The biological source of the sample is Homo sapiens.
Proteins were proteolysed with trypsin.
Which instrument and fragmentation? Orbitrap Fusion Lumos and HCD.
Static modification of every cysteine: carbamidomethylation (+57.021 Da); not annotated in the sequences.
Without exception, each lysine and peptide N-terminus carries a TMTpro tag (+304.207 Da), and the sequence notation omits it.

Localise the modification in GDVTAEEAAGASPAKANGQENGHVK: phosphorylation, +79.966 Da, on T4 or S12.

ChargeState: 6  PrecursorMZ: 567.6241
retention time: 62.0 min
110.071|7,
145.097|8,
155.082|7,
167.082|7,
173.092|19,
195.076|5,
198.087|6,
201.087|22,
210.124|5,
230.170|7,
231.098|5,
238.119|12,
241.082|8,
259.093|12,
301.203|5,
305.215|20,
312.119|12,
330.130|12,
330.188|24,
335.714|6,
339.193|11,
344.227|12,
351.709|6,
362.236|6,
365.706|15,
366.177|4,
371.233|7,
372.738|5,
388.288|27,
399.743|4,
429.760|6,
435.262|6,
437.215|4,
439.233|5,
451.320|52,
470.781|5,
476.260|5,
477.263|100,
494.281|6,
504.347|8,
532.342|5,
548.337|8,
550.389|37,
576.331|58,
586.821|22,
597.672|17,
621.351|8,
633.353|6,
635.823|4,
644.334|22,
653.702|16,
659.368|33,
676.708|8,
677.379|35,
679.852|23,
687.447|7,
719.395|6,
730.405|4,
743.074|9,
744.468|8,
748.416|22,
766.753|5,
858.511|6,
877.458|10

b4 at 677.379, b5 at 748.416 and b6 at 877.458 can be matched with the modification on S12, but not with it on T4. Assigned site S12: GDVTAEEAAGAS[Phospho]PAKANGQENGHVK.

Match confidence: high, 90%
What each peak is: 110.07 Imm-H, 145.10 int(TA-CO), 155.08 int(TA-H2O), 173.09 int(TA), 201.09 int(AE), 231.10 int(EE-CO), 241.08 int(EE-H2O), 259.09 int(EE), 305.22 intact tag, 312.12 int(AEE-H2O), 330.13 int(AEE), 335.71 y3-NH3²⁺, 344.23 y3²⁺, 362.24 b1, 372.74 y4²⁺, 429.76 y5²⁺, 451.32 y1, 477.26 b2, 494.28 y6²⁺, 504.35 int(AK), 548.34 a3, 550.39 y2, 576.33 b3, 586.82 y8²⁺, 659.37 b4-H2O, 677.38 b4, 687.45 y3, 730.41 b5-H2O, 744.47 y4, 748.42 b5, 858.51 y5, 877.46 b6